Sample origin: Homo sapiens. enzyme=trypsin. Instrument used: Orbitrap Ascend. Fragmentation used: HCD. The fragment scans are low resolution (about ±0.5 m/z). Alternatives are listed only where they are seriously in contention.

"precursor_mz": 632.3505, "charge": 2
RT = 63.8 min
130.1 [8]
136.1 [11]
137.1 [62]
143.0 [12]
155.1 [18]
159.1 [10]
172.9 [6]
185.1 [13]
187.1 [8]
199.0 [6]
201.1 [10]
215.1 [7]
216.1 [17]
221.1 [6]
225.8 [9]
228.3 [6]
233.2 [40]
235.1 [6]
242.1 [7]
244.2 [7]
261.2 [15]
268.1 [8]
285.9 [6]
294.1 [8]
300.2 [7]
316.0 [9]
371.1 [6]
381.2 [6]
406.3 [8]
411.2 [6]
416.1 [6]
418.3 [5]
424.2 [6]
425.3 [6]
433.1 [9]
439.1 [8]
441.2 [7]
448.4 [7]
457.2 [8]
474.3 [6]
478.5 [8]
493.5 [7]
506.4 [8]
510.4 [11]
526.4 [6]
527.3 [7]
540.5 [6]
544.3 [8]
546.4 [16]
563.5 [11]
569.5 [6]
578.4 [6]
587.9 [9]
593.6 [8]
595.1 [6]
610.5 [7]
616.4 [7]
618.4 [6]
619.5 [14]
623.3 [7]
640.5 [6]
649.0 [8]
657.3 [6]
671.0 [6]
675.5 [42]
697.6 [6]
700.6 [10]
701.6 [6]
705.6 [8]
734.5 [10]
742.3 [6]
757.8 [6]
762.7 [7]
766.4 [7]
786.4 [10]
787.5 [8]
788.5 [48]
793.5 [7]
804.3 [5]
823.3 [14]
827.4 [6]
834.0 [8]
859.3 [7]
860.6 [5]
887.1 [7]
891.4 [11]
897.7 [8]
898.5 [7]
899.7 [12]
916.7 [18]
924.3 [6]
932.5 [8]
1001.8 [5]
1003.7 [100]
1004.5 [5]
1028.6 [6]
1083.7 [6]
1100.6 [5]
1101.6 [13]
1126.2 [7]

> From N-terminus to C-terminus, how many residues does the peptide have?
Peptide length = 10 residues.

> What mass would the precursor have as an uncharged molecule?
First m/z − 1.00728, then × 2: 1262.686 Da.

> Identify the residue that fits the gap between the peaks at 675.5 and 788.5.
Spacing 113.0 -> leucine or isoleucine (L/I), residue mass 113.1.

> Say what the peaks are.
185.1: y1; 546.4: y4; 675.5: y5; 788.5: y6; 916.7: y7; 1003.7: y8; 261.2: b2; 657.3: y5-H2O; 899.7: y7-NH3; 233.2: a2; 1004.5: y8 isotope

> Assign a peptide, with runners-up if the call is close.
FLSQLEITFR[+10.0083]
Est. probability: 99%
Other contenders: none

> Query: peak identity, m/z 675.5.
The peak at m/z 675.5 belongs to y5, i.e. the last 5 residues (EITFR), charge 1+.

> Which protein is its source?
ATP-binding cassette sub-family E member 1 (ABCE1, P61221), residues 558 to 567.

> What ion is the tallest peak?
The peak at m/z 1003.7 belongs to y8, i.e. the last 8 residues (SQLEITFR), charge 1+.